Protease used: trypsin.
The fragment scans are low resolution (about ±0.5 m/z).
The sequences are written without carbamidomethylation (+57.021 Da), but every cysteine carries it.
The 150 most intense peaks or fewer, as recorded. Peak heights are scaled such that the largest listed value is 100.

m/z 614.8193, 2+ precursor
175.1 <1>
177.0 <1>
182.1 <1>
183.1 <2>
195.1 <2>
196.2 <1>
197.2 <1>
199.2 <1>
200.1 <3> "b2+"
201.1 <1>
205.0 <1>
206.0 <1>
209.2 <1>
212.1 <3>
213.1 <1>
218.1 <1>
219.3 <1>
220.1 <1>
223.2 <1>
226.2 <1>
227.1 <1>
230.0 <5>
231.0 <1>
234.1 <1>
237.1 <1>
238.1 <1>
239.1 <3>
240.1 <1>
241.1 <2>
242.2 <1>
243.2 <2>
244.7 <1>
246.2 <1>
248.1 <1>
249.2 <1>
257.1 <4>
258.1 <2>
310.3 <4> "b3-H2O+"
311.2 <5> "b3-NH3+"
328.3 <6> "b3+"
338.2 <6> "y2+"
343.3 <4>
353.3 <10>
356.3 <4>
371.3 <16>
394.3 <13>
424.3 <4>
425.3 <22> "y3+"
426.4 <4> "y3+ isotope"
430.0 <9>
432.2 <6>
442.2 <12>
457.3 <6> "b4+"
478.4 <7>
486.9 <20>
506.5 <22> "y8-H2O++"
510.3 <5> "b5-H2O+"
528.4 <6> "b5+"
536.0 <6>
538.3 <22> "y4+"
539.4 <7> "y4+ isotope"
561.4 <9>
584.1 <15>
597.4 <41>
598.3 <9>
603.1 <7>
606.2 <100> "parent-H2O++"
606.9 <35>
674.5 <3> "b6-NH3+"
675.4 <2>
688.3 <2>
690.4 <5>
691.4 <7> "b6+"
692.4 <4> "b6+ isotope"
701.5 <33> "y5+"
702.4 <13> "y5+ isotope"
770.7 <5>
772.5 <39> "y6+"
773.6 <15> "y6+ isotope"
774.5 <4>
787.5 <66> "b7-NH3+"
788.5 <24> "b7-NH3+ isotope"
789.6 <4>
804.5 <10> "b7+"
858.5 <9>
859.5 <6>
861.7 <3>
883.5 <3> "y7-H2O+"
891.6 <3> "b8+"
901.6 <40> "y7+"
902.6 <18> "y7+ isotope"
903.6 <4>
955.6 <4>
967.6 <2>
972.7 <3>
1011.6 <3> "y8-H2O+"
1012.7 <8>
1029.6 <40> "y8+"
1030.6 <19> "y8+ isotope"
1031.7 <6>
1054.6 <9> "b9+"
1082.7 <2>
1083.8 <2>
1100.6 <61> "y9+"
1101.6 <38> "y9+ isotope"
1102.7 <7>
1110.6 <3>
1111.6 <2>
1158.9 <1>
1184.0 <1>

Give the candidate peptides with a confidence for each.
KAQEAYLSYR
Confidence: 99%

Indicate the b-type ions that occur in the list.
b2, b3, b4, b5, b6, b7, b8 and b9.

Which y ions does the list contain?
y2, y3, y4, y5, y6, y7, y8 and y9.

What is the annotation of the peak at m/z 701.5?
Assignment for m/z 701.5: y5+, i.e. the last 5 residues (YLSYR), charge 1+.

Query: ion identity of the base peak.
At m/z 606.2 the ion is parent-H2O++, which denotes the whole peptide after loss of water.